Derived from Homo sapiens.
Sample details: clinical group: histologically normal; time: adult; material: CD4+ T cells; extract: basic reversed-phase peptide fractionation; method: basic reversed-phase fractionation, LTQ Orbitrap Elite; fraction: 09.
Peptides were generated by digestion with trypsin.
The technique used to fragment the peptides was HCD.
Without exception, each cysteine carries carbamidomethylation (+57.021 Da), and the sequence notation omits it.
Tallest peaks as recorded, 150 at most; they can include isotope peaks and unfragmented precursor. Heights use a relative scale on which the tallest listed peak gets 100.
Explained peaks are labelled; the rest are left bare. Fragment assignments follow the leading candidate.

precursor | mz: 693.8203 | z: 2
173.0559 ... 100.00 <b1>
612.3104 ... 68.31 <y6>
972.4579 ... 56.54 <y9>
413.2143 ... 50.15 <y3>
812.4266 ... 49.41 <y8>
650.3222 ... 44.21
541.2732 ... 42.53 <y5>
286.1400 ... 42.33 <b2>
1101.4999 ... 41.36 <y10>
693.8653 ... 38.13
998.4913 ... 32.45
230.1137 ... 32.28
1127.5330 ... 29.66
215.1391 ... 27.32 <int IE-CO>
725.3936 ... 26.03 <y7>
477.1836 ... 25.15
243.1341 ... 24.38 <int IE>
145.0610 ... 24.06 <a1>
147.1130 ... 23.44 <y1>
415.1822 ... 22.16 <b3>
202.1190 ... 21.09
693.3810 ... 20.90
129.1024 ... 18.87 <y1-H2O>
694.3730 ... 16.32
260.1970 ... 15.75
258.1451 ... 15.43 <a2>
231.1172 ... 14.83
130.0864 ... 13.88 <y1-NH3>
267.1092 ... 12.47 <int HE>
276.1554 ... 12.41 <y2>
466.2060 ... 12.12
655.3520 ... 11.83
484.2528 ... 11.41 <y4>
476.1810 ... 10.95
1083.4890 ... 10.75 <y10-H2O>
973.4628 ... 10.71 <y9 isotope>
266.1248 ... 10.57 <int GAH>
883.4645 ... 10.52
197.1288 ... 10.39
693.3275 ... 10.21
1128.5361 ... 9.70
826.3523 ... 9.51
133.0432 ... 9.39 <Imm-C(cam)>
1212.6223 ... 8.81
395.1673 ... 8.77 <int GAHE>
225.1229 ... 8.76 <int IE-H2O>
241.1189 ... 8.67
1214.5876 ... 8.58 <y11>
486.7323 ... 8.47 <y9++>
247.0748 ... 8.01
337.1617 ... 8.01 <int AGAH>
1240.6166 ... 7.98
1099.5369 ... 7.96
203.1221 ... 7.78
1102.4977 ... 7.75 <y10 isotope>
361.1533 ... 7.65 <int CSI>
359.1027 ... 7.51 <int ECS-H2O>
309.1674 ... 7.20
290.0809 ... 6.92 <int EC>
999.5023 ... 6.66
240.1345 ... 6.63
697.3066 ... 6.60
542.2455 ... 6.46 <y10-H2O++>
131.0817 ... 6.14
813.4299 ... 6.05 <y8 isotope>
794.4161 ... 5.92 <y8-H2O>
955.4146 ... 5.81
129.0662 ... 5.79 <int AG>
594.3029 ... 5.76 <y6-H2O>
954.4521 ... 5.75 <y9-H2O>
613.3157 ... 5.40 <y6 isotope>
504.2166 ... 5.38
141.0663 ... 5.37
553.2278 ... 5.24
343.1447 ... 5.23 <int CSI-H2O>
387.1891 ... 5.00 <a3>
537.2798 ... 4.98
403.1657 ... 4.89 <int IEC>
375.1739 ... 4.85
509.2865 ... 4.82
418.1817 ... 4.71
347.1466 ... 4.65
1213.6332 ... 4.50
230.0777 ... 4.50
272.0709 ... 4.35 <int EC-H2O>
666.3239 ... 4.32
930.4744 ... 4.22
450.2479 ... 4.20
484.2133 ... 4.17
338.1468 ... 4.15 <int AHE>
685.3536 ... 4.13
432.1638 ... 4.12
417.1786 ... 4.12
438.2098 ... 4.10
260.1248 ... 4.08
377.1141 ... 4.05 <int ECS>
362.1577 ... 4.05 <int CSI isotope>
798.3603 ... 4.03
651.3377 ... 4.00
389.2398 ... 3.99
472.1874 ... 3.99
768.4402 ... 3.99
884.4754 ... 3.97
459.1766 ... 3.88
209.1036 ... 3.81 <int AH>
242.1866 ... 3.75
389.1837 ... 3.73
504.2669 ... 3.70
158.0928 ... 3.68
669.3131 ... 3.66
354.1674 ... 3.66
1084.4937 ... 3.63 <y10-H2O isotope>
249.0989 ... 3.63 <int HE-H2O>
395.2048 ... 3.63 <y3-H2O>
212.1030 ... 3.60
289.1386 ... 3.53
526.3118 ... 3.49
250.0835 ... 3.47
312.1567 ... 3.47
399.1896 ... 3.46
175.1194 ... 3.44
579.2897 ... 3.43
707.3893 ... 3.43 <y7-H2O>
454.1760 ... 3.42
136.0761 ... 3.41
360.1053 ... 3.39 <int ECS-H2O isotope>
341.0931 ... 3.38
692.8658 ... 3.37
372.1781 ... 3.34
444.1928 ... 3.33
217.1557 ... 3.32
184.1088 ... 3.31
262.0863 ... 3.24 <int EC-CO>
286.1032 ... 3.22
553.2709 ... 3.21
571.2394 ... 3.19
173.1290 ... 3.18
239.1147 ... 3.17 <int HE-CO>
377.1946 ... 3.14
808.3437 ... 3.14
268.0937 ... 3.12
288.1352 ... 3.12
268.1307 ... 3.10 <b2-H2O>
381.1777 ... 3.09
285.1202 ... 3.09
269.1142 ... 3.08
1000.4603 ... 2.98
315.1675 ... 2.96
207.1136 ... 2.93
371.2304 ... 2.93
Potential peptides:
* [Carbamyl]-EIECSIAGAHEK 99%
Monoisotopic mass: 1385.6245 Da
Matched intensity: 56%
Bonds covered: 11 of 11
Protein: THO complex subunit 7 (THOC7, Q6I9Y2)
Residues: 87-98
Organism: Homo sapiens
Neutral mass: 1385.626 Da